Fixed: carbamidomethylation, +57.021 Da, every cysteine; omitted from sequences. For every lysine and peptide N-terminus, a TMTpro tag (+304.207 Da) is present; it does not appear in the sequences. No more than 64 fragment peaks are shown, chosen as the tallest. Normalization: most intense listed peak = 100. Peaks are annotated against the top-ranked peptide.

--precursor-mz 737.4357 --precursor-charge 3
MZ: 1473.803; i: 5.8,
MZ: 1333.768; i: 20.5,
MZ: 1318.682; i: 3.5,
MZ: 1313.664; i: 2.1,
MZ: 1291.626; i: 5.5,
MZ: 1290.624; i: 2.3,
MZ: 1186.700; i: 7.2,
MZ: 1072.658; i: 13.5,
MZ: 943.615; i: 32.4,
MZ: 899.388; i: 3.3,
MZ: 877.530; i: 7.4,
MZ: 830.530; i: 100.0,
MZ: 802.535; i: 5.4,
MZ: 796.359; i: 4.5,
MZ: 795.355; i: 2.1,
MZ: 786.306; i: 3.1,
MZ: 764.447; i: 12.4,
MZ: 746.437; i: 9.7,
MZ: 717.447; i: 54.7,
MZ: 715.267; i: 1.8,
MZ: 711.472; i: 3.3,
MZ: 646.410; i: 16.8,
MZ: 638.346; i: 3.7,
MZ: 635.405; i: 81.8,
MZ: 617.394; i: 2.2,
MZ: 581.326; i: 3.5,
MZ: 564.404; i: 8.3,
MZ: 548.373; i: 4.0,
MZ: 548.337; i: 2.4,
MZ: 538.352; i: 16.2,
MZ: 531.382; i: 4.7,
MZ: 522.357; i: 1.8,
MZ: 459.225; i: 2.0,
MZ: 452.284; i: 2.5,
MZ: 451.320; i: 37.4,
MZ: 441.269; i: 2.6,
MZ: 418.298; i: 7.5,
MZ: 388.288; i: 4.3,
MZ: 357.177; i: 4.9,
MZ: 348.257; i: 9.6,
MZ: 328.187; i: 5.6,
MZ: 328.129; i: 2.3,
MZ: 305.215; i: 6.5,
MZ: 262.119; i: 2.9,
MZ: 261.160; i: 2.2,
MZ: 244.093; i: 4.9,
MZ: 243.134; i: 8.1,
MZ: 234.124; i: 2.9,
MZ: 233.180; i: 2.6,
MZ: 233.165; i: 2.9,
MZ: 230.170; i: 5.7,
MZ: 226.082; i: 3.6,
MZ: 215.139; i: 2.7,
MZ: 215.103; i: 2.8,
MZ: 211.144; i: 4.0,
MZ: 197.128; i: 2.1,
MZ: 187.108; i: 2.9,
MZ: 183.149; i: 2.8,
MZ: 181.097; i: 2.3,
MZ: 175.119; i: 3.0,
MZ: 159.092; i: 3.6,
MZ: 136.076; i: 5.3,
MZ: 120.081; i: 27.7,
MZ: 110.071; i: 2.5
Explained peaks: [(451.320, "y(1) +K"), (538.352, "y(2) +S"), (635.405, "y(3) +P"), (764.447, "y(4) +E"), (877.530, "y(5) +L"), (418.298, "b(1) +L"), (531.382, "b(2) +I"), (646.410, "b(3) +D"), (717.447, "b(4) +A"), (830.530, "b(5) +L"), (943.615, "b(6) +I"), (1072.658, "b(7) +E"), (1186.700, "b(8) +N"), (1333.768, "b(9) +F"), (617.394, "y(3)-H2O"), (746.437, "y(4)-H2O"), (802.535, "a(5)"), (215.139, "internal IE-CO"), (226.082, "internal EN-H2O"), (233.165, "internal FL-CO"), (234.124, "internal NF-CO"), (243.134, "internal IE"), (244.093, "internal EN"), (261.160, "internal FL"), (262.119, "internal NF"), (357.177, "internal IEN"), (120.081, "imm. F"), (305.215, "tag ion")]
Peptide: LIDALIENFLEPSK
Reliability: 0.99
Modifications: only the fixed ones; Chemical formula: C90[13C]14H170N18[15N]4O29; Calculated monoisotopic mass: 2209.2855 Da; Precursor error: -0.1 ppm; Bond coverage: 13 of 13; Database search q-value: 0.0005

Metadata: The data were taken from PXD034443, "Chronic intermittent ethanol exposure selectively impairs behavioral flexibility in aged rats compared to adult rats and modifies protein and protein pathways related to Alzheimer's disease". Source organism: Rattus norvegicus. Recorded for this sample: material: hippocampus; time: young adult (8 weeks old at start); tmt mix: ethanol gavage and water gavage rats; fraction: 19. Peptides were produced with trypsin as the protease. Recorded on Q Exactive HF.